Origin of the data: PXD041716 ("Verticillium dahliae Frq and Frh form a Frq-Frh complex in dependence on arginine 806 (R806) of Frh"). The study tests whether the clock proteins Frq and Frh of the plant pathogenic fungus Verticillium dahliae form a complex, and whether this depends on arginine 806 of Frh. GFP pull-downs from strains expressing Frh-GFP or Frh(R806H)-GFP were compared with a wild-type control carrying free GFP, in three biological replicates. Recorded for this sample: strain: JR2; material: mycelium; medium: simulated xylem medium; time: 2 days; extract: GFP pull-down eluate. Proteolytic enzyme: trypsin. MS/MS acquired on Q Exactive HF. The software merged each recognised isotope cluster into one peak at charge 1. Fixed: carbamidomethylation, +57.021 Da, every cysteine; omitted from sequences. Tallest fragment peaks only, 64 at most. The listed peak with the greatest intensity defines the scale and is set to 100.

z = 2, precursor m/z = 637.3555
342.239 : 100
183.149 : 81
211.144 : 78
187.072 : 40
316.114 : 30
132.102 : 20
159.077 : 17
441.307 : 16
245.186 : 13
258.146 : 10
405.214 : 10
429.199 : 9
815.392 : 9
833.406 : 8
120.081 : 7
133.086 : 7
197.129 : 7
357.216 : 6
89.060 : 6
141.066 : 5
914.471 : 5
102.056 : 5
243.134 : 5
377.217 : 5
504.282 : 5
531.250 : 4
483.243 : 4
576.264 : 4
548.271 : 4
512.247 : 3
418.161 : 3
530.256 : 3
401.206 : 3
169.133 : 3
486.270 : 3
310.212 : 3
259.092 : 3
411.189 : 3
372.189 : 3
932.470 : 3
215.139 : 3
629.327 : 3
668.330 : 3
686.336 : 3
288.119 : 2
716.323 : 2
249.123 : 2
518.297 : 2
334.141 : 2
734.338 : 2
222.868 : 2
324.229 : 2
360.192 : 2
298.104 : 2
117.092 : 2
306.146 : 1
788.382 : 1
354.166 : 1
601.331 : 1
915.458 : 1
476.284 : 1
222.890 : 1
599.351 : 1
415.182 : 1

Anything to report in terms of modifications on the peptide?
No.

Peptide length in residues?
Peptide length = 12 residues.

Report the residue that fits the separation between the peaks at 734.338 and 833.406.
Difference 99.068, in line with valine (V) (residue mass 99.068).

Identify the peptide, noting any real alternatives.
GEELFTGVVPIL 0.99

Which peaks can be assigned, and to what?
y3 at 342.239; int(PI-CO) at 183.149; int(PI) at 211.144; b2 at 187.072; b3 at 316.114; y1 at 132.102; a2 at 159.077; y4 at 441.307; y2 at 245.186; int(TGV) at 258.146; int(FTGV) at 405.214; b4 at 429.199; b8-H2O at 815.392; b8 at 833.406; Imm-F at 120.081; int(VP) at 197.129; int(TGVV) at 357.216; b9-H2O at 914.471; Imm-E at 102.056; int(EL) at 243.134; b5 at 576.264; a5 at 548.271; a4 at 401.206; int(VP-CO) at 169.133; int(VPI) at 310.212; int(EE) at 259.092; b4-H2O at 411.189; b9 at 932.470; int(EL-CO) at 215.139; a3 at 288.119; b7-H2O at 716.323; int(FT) at 249.123; b7 at 734.338; y3-H2O at 324.229; b3-H2O at 298.104; int(FTG) at 306.146

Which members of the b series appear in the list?
b2, b3, b4, b5, b7, b8 and b9.